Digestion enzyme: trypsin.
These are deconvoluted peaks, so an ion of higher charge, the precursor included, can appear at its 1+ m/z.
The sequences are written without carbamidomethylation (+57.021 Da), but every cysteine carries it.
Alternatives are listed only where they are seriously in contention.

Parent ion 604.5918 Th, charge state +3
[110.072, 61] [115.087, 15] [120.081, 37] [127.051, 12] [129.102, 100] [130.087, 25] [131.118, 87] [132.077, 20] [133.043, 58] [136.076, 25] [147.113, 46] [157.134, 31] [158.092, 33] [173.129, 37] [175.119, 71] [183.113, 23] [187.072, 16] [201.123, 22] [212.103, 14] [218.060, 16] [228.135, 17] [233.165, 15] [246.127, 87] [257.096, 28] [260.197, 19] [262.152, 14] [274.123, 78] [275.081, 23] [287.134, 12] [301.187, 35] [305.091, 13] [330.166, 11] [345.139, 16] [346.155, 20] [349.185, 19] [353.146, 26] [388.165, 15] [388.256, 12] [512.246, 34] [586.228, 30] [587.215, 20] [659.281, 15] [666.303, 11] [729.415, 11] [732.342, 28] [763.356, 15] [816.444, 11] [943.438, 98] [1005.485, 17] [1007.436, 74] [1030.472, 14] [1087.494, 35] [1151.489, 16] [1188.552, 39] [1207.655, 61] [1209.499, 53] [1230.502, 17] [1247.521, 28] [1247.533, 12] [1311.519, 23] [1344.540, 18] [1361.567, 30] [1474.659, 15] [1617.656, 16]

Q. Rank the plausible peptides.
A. ICLNCGSPNHM(+15.99)YSSR
ID confidence: 99%

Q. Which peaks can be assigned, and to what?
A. y8-CH4SO (943.438); a2 (246.127); b2 (274.123); y8 (1007.436); y1 (175.119); Imm-H (110.072); Imm-C(cam) (133.043); y10-CH4SO (1087.494); y4 (512.246); y1-NH3 (158.092); y12-CH4SO (1361.567); y6-CH4SO (732.342); y11-CH4SO (1247.521); Imm-Y (136.076); y11 (1311.519); y3 (349.185); y10 (1151.489); y5 (659.281); int(CLN) (388.165); y13-CH4SO (1474.659); y2 (262.152); y9-CH4SO (1030.472); int(CGS) (305.091)